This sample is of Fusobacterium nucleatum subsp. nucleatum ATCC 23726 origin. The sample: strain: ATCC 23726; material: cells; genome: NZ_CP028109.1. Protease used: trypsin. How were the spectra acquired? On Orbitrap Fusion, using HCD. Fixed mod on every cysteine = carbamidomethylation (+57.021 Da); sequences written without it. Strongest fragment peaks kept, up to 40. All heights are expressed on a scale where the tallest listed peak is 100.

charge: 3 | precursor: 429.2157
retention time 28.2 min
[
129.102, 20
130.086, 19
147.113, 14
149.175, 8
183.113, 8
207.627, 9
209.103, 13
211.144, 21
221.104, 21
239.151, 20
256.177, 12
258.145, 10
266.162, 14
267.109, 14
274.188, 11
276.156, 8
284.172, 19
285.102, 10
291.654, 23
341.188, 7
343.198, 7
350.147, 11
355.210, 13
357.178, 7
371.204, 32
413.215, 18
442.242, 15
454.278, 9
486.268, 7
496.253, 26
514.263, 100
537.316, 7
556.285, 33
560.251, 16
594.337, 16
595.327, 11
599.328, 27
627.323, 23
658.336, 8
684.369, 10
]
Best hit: VRN(+0.98)ANAVM(+15.99)HEK
Chance of being right: 95%
Not ruled out: none found
Modifications: deamidation on N3 and oxidation on M8 | Mass error: +0.6 ppm | Share of listed intensity explained: 43% | Cleavages seen: 9 of 10 | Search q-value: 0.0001 | Protein: Small ribosomal subunit protein uS8 (rpsH, Q8RIH0) | Organism: Fusobacterium nucleatum | Observed mass: 1284.625 Da
Peak assignments:
ion	m/z
y1-H2O	129.102
y1-NH3	130.086
y1	147.113
b2-NH3	239.151
b2	256.177
y2-H2O	258.145
y2	276.156
b3	371.204
y3	413.215
b4	442.242
y4-CH4SO	496.253
b5	556.285
y4	560.251
a6	599.328
b6	627.323